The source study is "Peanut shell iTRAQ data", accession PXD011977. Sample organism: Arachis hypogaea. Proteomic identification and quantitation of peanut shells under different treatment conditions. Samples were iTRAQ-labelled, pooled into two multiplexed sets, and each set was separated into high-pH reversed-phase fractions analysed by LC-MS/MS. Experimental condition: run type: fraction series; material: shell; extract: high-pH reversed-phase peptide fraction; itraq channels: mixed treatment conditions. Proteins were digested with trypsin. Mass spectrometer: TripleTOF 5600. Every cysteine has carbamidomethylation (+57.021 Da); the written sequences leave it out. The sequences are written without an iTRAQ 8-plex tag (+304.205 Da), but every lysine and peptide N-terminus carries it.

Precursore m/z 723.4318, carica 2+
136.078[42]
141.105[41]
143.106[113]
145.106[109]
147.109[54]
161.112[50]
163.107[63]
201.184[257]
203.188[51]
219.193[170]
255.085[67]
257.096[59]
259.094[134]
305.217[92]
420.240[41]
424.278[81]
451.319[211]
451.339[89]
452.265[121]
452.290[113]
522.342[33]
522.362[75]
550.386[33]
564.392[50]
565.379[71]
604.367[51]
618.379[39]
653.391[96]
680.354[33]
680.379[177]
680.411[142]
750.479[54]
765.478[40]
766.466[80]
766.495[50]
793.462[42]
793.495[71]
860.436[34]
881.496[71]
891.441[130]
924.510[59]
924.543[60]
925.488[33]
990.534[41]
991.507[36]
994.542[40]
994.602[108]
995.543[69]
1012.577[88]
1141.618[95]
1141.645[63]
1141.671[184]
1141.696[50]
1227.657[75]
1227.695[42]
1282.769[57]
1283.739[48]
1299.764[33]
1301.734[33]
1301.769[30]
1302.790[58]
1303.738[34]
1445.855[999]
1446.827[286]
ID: FLDLMAK
How sure: 98%
Molecular formula: C53[13C]14H112N14[15N]2O16S
Theoretical neutral mass: 1444.8573 Da
Error: -5.7 ppm
Intensity explained: 37%
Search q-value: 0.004
From protein: EF-hand domain-containing protein (Ahy_A05g025851, A0A444Z8W2)
Location: 67-73
Organism: Arachis hypogaea
Observed mass: 1444.849 Da
Explained peaks:
424.278 a1
451.319 y1
452.290 b1
522.362 y2
653.391 y3
680.379 b3
765.478 a4
766.466 y4
793.462 b4
881.496 y5
924.510 b5
994.602 y6
995.543 b6
1445.855 parent